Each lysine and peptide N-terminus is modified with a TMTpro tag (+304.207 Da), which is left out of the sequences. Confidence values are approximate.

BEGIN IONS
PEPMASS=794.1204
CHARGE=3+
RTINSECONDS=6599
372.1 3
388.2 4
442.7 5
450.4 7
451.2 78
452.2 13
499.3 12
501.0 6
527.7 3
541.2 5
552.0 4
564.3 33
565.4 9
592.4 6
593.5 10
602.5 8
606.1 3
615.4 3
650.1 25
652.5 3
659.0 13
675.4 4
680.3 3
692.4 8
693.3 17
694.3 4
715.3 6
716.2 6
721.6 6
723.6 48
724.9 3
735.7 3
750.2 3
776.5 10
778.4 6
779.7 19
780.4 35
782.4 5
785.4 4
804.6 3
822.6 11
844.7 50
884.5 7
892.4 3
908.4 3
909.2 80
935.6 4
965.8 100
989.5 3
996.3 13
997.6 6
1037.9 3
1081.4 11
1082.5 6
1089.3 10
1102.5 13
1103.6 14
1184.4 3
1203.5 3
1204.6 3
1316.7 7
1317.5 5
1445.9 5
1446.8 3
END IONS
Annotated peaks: y_1 +K = 451.2, y_2 +L = 564.3, y_3 +E = 693.3, y_4 +E = 822.6, y_5 +L = 935.6, b_6 = 989.5, b_7 +I = 1102.5, b_8 +T = 1203.5, b_8^2+ = 602.5, b_9 +L = 1316.7, b_9^2+ = 659.0, b_10^2+ +E = 723.6, b_11^2+ +L = 779.7, b_12^2+ +E = 844.7, b_13^2+ +E = 909.2, b_14^2+ +L = 965.8, y_3-H2O = 675.4, b_8-H2O^2+ = 593.5, b_9-H2O^2+ = 650.1, y_1 13C = 452.2, y_2 13C = 565.4, y_3 13C = 694.3, b_9 13C = 1317.5
Interpretation: QQEVEAITLELEELK
ID confidence: 99%
PTMs: only the fixed ones | Cleavages seen: 9 of 14 | Protein: Structural maintenance of chromosomes protein 2 (Smc2, Q8CG48) | Position in protein: 816-830 | Observed mass: 2379.339 Da | Residues whose order the peaks leave open: Q1-A6

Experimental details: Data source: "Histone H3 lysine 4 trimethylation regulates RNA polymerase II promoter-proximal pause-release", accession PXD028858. The sample originates from Mus musculus. The sample: strain: E14 embryonic stem cells, DPY30-mAID; material: cells; extract: immunoprecipitate; mixed conditions: vehicle (DMSO) 0 h and auxin 8 h; anti-RNA polymerase II and IgG control pull-downs. enzyme=trypsin. Instrument: Orbitrap Fusion Lumos (fragmentation by CID). Low-resolution MS/MS; allow 0.5 m/z on fragment masses.